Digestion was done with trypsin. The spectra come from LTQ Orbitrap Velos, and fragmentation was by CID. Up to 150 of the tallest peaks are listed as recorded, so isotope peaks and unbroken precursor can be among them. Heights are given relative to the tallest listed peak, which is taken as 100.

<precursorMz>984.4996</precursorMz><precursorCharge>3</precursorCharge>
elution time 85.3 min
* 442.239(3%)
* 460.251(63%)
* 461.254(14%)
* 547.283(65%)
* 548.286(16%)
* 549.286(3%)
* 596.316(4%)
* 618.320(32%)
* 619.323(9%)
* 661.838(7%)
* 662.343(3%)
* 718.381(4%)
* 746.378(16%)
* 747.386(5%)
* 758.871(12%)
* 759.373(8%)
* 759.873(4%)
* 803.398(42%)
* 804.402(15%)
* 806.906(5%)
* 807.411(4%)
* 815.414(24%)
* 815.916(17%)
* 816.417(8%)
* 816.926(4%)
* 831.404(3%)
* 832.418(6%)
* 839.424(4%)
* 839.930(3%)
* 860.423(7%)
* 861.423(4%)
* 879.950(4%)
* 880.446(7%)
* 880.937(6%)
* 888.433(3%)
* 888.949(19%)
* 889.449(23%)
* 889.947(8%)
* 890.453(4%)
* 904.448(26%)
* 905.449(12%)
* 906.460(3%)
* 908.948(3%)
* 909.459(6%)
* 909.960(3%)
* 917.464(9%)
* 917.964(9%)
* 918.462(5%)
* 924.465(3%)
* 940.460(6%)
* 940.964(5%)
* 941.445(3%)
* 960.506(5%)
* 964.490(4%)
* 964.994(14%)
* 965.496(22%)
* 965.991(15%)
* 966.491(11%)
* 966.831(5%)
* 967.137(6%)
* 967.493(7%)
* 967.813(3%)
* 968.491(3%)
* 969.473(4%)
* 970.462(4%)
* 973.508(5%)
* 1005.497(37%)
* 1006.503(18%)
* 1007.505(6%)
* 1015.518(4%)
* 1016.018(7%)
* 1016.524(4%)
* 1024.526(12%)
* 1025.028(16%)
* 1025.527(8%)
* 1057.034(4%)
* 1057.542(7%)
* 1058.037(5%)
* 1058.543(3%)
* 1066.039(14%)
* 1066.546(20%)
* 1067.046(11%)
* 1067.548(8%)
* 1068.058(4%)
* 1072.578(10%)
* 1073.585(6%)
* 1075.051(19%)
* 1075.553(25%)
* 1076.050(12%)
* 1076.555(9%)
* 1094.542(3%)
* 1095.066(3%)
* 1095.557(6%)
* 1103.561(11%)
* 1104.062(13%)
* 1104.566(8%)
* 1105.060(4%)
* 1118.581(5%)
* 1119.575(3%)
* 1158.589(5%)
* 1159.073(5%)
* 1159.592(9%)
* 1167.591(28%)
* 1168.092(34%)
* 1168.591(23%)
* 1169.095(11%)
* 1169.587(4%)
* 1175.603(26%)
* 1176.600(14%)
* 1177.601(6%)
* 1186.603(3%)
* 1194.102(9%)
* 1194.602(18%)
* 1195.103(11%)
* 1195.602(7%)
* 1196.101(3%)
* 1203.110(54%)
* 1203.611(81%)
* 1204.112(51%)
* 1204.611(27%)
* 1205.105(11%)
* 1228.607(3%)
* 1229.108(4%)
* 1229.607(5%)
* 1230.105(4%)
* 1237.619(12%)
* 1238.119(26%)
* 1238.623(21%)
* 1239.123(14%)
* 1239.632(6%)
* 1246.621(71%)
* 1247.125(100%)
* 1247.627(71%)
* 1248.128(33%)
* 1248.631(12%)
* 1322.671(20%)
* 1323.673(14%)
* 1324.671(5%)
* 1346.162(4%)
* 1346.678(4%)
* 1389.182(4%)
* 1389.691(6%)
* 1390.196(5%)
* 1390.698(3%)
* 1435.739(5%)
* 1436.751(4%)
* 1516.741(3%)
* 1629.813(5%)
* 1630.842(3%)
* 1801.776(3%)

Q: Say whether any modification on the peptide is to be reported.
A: No, nothing to report.

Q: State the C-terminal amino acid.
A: Arginine, R.

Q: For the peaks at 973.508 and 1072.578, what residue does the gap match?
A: Gap of 99.070 observed, consistent with residue mass 99.068 for valine (V).

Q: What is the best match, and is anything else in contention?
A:
* RNPDITYIVSDNQIFGLTTGQASPTSR - confident, 99%

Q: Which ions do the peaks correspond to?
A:
b23²⁺ iso1: 1247.125
b22²⁺ iso1: 1203.611
b23²⁺ iso2: 1247.627
b23²⁺: 1246.621
y5: 547.283
y4: 460.251
b22²⁺: 1203.110
b22²⁺ iso2: 1204.112
y8: 803.398
y10: 1005.497
b21²⁺ iso1: 1168.092
b23²⁺ iso3: 1248.128
y6: 618.320
b21²⁺: 1167.591
b22²⁺ iso3: 1204.611
y9: 904.448
y12: 1175.603
b23-NH3²⁺: 1238.119
b19²⁺ iso1: 1075.553
b14²⁺: 815.414
b15²⁺ iso1: 889.449
b21²⁺ iso2: 1168.591
b17-NH3²⁺: 965.496
b23-NH3²⁺ iso1: 1238.623
y13: 1322.671
b19-H2O²⁺ iso1: 1066.546
b19²⁺: 1075.051
b15²⁺: 888.949
b22-NH3²⁺: 1194.602
y10 iso1: 1006.503
b14²⁺ iso1: 815.916
y7: 746.378
b18²⁺ iso1: 1025.028
y5 iso1: 548.286
b17-NH3²⁺ iso1: 965.991
y8 iso1: 804.402
b19-H2O²⁺: 1066.039
y13 iso1: 1323.673
y4 iso1: 461.254
b23-NH3²⁺ iso2: 1239.123
y12 iso1: 1176.600
b17-H2O²⁺: 964.994
b20²⁺ iso1: 1104.062
b23-H2O²⁺: 1237.619
b18²⁺: 1024.526
b13²⁺: 758.871
y9 iso1: 905.449
b19²⁺ iso2: 1076.050
b17-NH3²⁺ iso2: 966.491
b19-H2O²⁺ iso2: 1067.046
b22-NH3²⁺ iso1: 1195.103
b21²⁺ iso3: 1169.095
b20²⁺: 1103.561
b9: 1072.578
b16²⁺ iso1: 917.964
b22-H2O²⁺: 1194.102
y6 iso1: 619.323
b19²⁺ iso3: 1076.555
b16²⁺: 917.464
b19-H2O²⁺ iso3: 1067.548
b14²⁺ iso2: 816.417
b13²⁺ iso1: 759.373
b15²⁺ iso2: 889.947
b20²⁺ iso2: 1104.566
b18²⁺ iso2: 1025.527
b7: 860.423
b22-NH3²⁺ iso2: 1195.602
y13²⁺: 661.838
b18-NH3²⁺: 1016.018
b15-H2O²⁺ iso1: 880.446
y10 iso2: 1007.505
b23-NH3²⁺ iso3: 1239.632
b9 iso1: 1073.585
b26²⁺ iso1: 1389.691
y18²⁺: 940.460
y12 iso2: 1177.601
b14: 1629.813
b21-NH3²⁺: 1159.073
y13 iso2: 1324.671
b16²⁺ iso2: 918.462
y7 iso1: 747.386
y18²⁺ iso1: 940.964
b8: 973.508
y11: 1118.581
b14-NH3²⁺: 806.906
b26²⁺ iso2: 1390.196
b20²⁺ iso3: 1105.060
b18-NH3²⁺ iso1: 1016.524
y16²⁺: 839.424
b26²⁺: 1389.182
y14²⁺: 718.381
b18-H2O²⁺: 1015.518
b14²⁺ iso3: 816.926
b7 iso1: 861.423
b15²⁺ iso3: 890.453
b13²⁺ iso2: 759.873
b5: 596.316
b14-NH3²⁺ iso1: 807.411
b15-H2O²⁺: 879.950
y11 iso1: 1119.575
y13²⁺ iso1: 662.343
b26²⁺ iso3: 1390.698
y16²⁺ iso1: 839.930
b22-NH3²⁺ iso3: 1196.101
y17-NH3²⁺: 888.433
b16-NH3²⁺: 908.948
y9 iso2: 906.460
y5 iso2: 549.286
y4-H2O: 442.239
b13: 1516.741

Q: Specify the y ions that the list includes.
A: y4, y5, y6, y7, y8, y9, y10, y11, y12, y13, y14, y16 and y18.

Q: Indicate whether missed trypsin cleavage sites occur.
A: 1 in total, after R1.

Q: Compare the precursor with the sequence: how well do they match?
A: The error is -0.5 ppm, given a calculated m/z of 984.5001.